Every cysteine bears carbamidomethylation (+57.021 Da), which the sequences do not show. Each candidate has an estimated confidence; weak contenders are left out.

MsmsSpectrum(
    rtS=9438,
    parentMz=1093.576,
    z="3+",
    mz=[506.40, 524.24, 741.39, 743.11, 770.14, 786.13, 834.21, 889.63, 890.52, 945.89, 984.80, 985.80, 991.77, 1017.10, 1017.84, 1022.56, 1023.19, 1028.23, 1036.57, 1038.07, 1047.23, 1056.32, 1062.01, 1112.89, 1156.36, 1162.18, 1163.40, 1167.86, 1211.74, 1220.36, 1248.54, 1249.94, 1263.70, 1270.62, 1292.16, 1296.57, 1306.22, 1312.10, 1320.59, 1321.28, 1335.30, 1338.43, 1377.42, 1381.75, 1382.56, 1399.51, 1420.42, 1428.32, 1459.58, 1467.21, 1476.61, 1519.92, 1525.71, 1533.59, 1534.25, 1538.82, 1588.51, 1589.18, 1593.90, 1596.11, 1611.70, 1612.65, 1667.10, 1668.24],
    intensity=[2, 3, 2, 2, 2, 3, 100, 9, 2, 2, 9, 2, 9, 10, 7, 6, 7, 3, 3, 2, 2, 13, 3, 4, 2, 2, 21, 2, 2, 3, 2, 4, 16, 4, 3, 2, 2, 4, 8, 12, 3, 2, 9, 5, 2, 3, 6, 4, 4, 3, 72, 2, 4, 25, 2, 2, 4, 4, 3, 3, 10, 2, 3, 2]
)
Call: IVNPTLDSLTLEWEPPSHPN(deam)GILTEYTLK, probability 80%
Observed mass: 3277.706 Da
Fragment ions:
524.24	y4
786.13	y14++
834.21	y15++
984.80	y26+++
991.77	y17++
1017.10	y27-H2O+++
1036.57	b10-H2O
1056.32	y18++ or y28+++
1163.40	y20++
1220.36	y21++
1296.57	b12
1321.28	y23++
1428.32	y25++
1476.61	y26++
1533.59	y27++
1593.90	b14-H2O
1611.70	b14
1612.65	b14 isotope

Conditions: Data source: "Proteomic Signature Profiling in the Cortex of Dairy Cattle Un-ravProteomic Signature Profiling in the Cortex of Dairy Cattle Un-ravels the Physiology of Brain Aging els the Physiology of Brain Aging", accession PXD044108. Organism(s): Bos taurus. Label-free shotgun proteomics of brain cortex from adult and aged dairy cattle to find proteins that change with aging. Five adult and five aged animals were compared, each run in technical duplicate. Experimental condition: material: brain cortex; health: healthy; treatment: adult (7-12 years). Protease: trypsin. Instrument used: LTQ Orbitrap. Fragmentation used: CID. Fragment m/z values are accurate only to about 0.5.